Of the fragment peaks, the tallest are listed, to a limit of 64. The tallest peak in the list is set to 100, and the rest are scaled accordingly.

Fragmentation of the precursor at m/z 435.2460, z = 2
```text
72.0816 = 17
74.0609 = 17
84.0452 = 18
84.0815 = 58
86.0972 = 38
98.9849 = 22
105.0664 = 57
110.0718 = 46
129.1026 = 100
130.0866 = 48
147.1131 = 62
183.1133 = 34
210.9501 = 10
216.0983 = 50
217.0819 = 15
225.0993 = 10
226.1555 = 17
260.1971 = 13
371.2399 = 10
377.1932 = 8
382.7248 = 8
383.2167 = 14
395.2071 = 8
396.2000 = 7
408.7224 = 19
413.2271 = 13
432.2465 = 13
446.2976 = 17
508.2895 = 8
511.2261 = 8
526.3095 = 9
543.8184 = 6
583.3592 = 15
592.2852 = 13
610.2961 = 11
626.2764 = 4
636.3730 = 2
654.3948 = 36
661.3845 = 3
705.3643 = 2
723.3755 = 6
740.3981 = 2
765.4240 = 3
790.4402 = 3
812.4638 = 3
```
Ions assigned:
  129.10 y1-H2O
  147.11 y1
  84.08 imm. K-NH3
  216.10 b2
  130.09 y1-NH3
  110.07 imm. H
  86.10 imm. L/I
  654.39 y6
  84.05 imm. Q-NH3
  72.08 imm. V
  446.30 y4
  583.36 y5
  383.22 y7-NH3^2+
  592.29 b6-H2O
  260.20 y2
  610.30 b6
  225.10 int(HS)
  395.21 int(AHSV)
  511.23 b5
  382.72 y7-H2O^2+
  723.38 b7
  765.42 y7-NH3
  705.36 b7-H2O
Candidate sequences:
1) SQAHSVLK, probability 99%
Elemental formula: C37H64N12O12 | Calculated monoisotopic mass: 868.4767 Da | Precursor error: +0.9 ppm | Bond coverage: 6 of 7 | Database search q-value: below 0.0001 | Source protein: PHD finger protein 3 (Phf3, B2RQG2) | Residues: 548-555 | Measured neutral mass: 868.477 Da | Residues whose order the peaks leave open: S1-Q2

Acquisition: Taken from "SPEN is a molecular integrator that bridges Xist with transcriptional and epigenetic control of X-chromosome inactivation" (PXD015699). Sample from Mus musculus. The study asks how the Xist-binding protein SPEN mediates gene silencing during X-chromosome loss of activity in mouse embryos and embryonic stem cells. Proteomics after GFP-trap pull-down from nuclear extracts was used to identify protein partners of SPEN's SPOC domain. Sample conditions: material: nuclear extract; extract: GFP-trap immunoprecipitate. Proteins were digested with trypsin. Acquisition details: instrument Q Exactive HF-X, fragmentation HCD.